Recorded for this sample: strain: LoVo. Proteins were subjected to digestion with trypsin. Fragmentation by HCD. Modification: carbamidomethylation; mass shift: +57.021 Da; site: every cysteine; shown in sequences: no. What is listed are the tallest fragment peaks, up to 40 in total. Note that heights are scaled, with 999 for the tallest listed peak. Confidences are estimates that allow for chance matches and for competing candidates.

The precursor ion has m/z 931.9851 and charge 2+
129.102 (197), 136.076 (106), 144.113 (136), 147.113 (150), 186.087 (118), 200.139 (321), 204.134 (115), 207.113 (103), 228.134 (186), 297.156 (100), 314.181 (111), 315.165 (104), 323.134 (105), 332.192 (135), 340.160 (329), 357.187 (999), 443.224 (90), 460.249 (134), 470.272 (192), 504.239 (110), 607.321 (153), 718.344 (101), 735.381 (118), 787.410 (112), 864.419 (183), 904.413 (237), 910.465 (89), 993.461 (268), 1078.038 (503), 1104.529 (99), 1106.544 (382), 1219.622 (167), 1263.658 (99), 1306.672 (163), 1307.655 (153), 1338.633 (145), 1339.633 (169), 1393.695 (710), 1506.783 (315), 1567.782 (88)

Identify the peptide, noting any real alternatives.
(carb)-NAKISSLLEEQFQQGK
Conf.: probable, 95%

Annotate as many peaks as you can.
357.187 is b3, 1393.695 is y12, 1106.544 is y9, 340.160 is b3-NH3, 200.139 is int AK, 1506.783 is y13, 993.461 is y8, 129.102 is y1-H2O, 470.272 is b4, 864.419 is y7, 1219.622 is y10, 1306.672 is y11, 607.321 is y5, 147.113 is y1, 332.192 is y3, 460.249 is y4, 186.087 is int QG, 735.381 is y6, 204.134 is y2, 314.181 is y3-H2O, 315.165 is y3-NH3, 718.344 is y6-NH3, 443.224 is y4-NH3

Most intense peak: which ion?
The peak at m/z 357.187 comes from b3, that is, the first 3 residues (NAK), charge 1+.

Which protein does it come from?
Small ribosomal subunit protein eS8 (RPS8, P62241), residues 155 to 170.

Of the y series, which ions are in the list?
y1, y2, y3, y4, y5, y6, y7, y8, y9, y10, y11, y12 and y13.

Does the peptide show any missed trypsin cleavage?
missed=1; after K3.